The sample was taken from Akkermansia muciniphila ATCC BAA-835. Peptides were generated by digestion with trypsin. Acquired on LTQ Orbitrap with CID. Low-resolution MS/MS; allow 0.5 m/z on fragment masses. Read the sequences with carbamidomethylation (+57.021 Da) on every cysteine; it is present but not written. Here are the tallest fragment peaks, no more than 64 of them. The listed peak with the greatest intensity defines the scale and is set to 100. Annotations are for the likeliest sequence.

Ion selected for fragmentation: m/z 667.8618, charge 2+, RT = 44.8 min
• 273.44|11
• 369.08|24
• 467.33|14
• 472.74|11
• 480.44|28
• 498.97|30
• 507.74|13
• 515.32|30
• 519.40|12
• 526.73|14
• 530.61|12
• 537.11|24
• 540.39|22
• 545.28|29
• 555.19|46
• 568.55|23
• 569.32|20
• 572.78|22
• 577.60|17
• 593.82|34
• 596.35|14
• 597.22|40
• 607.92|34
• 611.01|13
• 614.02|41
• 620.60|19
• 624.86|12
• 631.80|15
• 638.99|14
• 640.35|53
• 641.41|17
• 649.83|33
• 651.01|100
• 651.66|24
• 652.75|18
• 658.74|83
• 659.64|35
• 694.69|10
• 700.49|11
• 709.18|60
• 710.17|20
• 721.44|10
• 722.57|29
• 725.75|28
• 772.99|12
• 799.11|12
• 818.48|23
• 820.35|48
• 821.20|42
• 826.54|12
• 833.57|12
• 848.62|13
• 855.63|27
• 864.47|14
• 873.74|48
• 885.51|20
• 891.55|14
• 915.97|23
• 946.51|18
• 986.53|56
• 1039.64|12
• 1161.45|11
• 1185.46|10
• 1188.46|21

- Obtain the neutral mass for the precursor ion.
  The neutral mass is 1333.709 Da, from (m/z − 1.00728) × 2.

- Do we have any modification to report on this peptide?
  No, there is none to report.

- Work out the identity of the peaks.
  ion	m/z
y3	480.44
y5	721.44
y6	820.35
y7	891.55
b5	515.32
b8	855.63
b10	1188.46
b6-H2O	596.35
prec-H2O(2+)	658.74

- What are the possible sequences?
  LDTNAVIQFWK
Probability correct: 0.99
Next best: none in contention